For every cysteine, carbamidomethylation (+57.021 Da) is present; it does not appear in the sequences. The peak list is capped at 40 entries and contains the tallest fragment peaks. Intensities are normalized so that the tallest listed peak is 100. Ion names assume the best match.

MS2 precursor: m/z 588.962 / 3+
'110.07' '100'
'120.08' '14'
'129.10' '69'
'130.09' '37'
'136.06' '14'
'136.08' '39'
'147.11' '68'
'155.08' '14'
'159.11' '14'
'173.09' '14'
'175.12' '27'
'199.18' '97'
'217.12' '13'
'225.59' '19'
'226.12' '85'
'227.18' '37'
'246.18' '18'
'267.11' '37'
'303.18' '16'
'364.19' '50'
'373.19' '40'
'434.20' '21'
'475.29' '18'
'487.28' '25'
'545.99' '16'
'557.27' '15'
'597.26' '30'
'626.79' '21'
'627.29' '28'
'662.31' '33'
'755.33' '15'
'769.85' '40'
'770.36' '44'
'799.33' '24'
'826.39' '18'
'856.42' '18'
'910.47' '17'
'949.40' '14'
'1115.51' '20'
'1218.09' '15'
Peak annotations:
- 110.07: H immonium
- 129.10: y(1)-H2O
- 130.09: y(1)-NH3
- 147.11: y(1)
- 199.18: a(2)
- 227.18: b(2)
- 246.18: y(2)
- 267.11: int EH
- 364.19: y(6)++
- 475.29: y(4)
- 626.79: y(10)++
- 627.29: y(10)++ isotope
- 662.31: y(11)++
- 769.85: y(13)++
- 770.36: y(13)++ isotope
- 826.39: y(14)++
- 856.42: y(7)
- 1115.51: y(9)
Assignment: LLTNAHCVEHDTQVK (almost certain)
Elemental formula: C74H121N23O25S | Calculated monoisotopic mass: 1763.8625 Da | Intensity explained: 60% | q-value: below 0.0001 | Measured neutral mass: 1763.864 Da | Order not fixed by the main ion series: T3-N4, C7-V8, H10-D11, T12-Q13

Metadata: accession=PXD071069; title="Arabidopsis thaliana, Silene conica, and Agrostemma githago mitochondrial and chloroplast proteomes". The sample: organism: Arabidopsis thaliana; strain: Col-0; material: purified chloroplasts from rosette leaves; time: about 9 weeks after sowing; medium: potting mix, short day (10 h light); extract: PreOmics iST lysis, S-trap tryptic digest. Digestion enzyme: trypsin. These are HCD spectra acquired on Q Exactive HF.